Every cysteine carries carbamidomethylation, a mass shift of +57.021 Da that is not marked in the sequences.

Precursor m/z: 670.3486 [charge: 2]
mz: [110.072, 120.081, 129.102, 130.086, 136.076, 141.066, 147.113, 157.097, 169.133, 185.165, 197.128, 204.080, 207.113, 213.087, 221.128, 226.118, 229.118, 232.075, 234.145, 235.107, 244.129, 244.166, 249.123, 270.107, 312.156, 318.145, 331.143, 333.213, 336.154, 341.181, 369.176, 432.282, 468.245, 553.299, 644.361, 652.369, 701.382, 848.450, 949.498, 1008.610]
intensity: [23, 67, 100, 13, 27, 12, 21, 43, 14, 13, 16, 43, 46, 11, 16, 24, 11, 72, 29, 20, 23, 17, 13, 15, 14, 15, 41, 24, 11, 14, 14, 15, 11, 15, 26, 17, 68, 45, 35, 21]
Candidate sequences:
#1 GVSFTFGPDVVSK | 0.99
Modifications: none | Calculated monoisotopic mass: 1338.6820 Da | Precursor error: +0.5 ppm | Intensity explained: 66% | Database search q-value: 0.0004 | Precursor neutral mass: 1338.683 Da | Stretches of unproven order: G1-V2, P8-D9
Identified fragments:
* 129.102 = a2
* 701.382 = y7
* 120.081 = imm F
* 207.113 = internal-SF-CO
* 848.450 = y8
* 157.097 = b2
* 949.498 = y9
* 234.145 = y2
* 644.361 = y6
* 333.213 = y3
* 226.118 = b3-H2O
* 244.129 = b3
* 147.113 = y1
* 235.107 = internal-SF
* 221.128 = internal-FT-CO
* 270.107 = internal-GPD
* 318.145 = internal-SFT-H2O
* 432.282 = y4
* 369.176 = internal-GPDV
* 312.156 = internal-PDV
* 249.123 = internal-FT
* 130.086 = y1-NH3
* 213.087 = internal-PD
* 336.154 = internal-SFT

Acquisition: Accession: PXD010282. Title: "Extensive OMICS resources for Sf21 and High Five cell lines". The study covers Spodoptera frugiperda and Trichoplusia ni. The sample: strain: Sf21; material: cells; extract: tryptic peptides, high pH reversed-phase prefractionated; method: MaxQuant Andromeda peak list, HCD FTMS. Proteins were cut into peptides with trypsin. Multiply charged fragments may be listed at their singly charged m/z, since the data were charge-deconvoluted.